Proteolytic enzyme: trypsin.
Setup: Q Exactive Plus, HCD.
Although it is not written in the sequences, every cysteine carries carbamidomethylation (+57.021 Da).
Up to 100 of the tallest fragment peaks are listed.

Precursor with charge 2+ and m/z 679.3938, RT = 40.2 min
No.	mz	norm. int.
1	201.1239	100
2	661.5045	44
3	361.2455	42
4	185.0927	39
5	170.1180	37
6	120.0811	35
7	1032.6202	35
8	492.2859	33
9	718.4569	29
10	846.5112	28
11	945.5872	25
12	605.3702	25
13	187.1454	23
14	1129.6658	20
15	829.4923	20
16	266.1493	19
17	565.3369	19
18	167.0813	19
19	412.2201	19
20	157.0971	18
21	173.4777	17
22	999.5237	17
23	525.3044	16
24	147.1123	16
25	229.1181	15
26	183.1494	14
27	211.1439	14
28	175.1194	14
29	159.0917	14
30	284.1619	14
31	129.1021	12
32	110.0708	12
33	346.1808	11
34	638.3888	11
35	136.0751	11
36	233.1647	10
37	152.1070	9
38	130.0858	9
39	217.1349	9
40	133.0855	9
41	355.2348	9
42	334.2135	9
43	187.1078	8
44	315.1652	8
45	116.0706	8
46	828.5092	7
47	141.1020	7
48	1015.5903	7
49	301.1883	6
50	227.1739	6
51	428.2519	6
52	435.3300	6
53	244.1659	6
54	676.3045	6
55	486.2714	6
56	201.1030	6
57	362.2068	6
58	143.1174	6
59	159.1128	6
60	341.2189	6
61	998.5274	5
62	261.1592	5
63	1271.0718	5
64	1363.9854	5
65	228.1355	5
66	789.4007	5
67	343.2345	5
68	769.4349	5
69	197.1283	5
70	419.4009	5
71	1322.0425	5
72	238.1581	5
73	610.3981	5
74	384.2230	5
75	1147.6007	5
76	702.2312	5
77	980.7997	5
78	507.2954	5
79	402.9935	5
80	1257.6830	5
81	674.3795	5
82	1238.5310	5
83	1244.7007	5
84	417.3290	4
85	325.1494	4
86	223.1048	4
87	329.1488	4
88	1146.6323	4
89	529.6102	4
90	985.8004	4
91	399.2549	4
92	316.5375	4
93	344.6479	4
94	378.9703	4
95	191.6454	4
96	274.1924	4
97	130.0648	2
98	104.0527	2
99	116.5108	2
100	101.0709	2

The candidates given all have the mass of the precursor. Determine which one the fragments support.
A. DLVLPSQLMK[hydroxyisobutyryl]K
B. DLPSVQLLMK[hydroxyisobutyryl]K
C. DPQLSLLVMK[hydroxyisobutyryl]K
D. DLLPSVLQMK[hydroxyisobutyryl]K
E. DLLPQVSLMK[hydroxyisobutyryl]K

B, sequence DLPSVQLLMK[hydroxyisobutyryl]K.

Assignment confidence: highly likely, 90%
What each peak is:
ion	m/z
immonium Q	101.0709
immonium M	104.0527
y1-H2O	129.1021
y1-NH3	130.0858
y1	147.1123
a2	201.1239
b2	229.1181
internal PSV-H2O	266.1493
internal PSV	284.1619
internal SVQ	315.1652
internal VQL	341.2189
y2-H2O	343.2345
internal QLL	355.2348
y2	361.2455
internal PSVQ	412.2201
internal SVQL	428.2519
internal QLLM	486.2714
y3	492.2859
internal PSVQL	525.3044
y9++	565.3369
y4	605.3702
internal PSVQLL	638.3888
y5	718.4569
y6-NH3	829.4923
y6	846.5112
y7	945.5872
y8-NH3	1015.5903
y8	1032.6202
y9	1129.6658